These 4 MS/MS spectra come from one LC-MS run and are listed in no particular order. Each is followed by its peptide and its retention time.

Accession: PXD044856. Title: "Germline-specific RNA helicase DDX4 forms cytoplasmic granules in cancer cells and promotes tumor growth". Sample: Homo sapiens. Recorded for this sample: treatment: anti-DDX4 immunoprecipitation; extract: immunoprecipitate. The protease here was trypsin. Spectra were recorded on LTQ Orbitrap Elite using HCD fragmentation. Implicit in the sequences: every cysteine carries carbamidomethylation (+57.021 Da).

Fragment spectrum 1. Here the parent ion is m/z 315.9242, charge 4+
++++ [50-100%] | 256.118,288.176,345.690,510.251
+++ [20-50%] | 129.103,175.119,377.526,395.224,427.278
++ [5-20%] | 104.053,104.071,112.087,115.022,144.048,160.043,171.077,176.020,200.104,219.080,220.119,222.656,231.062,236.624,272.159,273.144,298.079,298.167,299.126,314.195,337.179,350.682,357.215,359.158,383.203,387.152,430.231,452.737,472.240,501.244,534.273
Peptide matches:
#1 LKDDVDMLRR: 99%
Identified fragments: 104.05 (immonium M) | 112.09 (immonium R-NH3) | 175.12 (y1+) | 222.66 (y3++) | 231.06 (internal DD) | 236.62 (b4++) | 288.18 (y4++) | 314.20 (y2-NH3+) | 337.18 (y5-NH3++) | 345.69 (y5++) | 357.22 (b3+) | 359.16 (internal KDD) | 383.20 (y9+++) | 395.22 (y6++) | 427.28 (y3-NH3+) | 452.74 (y7++) | 472.24 (b4+) | 501.24 (y8-H2O++) | 510.25 (y8++)
RT (min): 15.3

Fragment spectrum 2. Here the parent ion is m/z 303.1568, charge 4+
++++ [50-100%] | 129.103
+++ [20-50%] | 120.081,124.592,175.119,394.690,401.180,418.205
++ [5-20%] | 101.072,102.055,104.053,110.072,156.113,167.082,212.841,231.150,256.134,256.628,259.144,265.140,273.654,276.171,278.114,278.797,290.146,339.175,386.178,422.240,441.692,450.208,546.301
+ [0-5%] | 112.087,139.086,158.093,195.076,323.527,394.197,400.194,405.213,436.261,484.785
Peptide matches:
#1 KFEQMKQDR: 99%
Identified fragments: 101.07 (immonium Q) | 102.06 (immonium E) | 104.05 (immonium M) | 112.09 (immonium R-NH3) | 120.08 (immonium F) | 158.09 (y1-NH3+) | 175.12 (y1+) | 259.14 (b2-NH3+) | 265.14 (y4-NH3++) | 273.65 (y4++) | 276.17 (b2+) | 290.15 (y2+) | 339.18 (y5++) | 394.20 (y6-H2O++) | 394.69 (y6-NH3++) | 400.19 (y3-H2O+) | 401.18 (y3-NH3+) | 405.21 (b3+) | 418.21 (y3+) | 546.30 (y4+)
RT (min): 8.7

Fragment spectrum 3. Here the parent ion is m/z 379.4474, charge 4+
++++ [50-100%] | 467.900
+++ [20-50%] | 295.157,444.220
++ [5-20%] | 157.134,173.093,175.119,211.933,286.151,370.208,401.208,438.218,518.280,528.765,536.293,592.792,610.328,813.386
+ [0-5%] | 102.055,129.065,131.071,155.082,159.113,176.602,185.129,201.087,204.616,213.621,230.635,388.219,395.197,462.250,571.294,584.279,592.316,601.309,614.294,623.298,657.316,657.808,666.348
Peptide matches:
#1 LAEQQRAEERER: 98%
Identified fragments: 102.06 (immonium E) | 157.13 (a2+) | 173.09 (internal AE-CO) | 175.12 (y1+) | 185.13 (b2+) | 201.09 (internal AE) | 230.64 (y3++) | 286.15 (y2-H2O+) | 295.16 (y4++) | 395.20 (y6++) | 401.21 (y9+++) | 444.22 (y10+++) | 467.90 (y11+++) | 528.77 (y8-NH3++) | 571.29 (y4-H2O+) | 592.79 (y9-NH3++) | 601.31 (y9++) | 657.32 (y10-NH3++)
RT (min): 8.3

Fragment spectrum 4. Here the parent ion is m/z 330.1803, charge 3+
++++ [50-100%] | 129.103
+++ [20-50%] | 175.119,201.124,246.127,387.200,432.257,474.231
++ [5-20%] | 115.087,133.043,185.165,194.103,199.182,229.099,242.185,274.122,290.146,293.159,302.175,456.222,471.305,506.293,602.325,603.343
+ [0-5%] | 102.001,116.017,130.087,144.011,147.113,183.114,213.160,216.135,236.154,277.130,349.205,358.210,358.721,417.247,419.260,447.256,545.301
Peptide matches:
#1 CLIKSPDR: 99%
Identified fragments: 133.04 (a1+) | 175.12 (y1+) | 194.10 (y3++) | 216.14 (internal KS) | 242.19 (internal IK) | 246.13 (a2+) | 274.12 (b2+) | 290.15 (y2+) | 293.16 (b5-NH3++) | 349.21 (y6-H2O++) | 358.21 (y6++) | 456.22 (y4-H2O+) | 474.23 (y4+)
RT (min): 12.5